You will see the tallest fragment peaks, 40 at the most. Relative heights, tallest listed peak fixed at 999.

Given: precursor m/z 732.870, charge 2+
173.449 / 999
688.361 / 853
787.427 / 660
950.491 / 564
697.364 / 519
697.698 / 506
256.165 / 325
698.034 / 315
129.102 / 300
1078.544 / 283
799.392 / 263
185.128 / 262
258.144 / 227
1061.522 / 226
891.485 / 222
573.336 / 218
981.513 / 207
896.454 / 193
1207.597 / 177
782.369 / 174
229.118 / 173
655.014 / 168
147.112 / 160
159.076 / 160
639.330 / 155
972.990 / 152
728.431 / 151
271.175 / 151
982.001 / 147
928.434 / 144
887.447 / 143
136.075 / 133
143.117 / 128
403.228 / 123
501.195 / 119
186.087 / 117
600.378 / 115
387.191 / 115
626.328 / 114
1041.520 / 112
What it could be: {"SAVEQYVN(deam)GLAGQK": "99%"}
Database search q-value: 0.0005
Precursor neutral mass: 1463.725 Da
Assignments:
| m/z | ion |
|---|---|
| 147.112 | y1 |
| 403.228 | y4 |
| 573.336 | y6 |
| 688.361 | y7 |
| 787.427 | y8 |
| 950.491 | y9 |
| 1078.544 | y10 |
| 1207.597 | y11 |
| 159.076 | b2 |
| 258.144 | b3 |
| 387.191 | b4 |
| 129.102 | y1-H2O |
| 1061.522 | y10-NH3 |
| 136.075 | imm. Y |

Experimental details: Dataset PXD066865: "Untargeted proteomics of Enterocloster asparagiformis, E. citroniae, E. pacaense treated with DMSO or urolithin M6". Recorded for this sample: material: cell lysate; treatment: vehicle (DMSO); time: 4 h. Enzyme: trypsin. The experiment used Orbitrap Fusion as its mass spectrometer.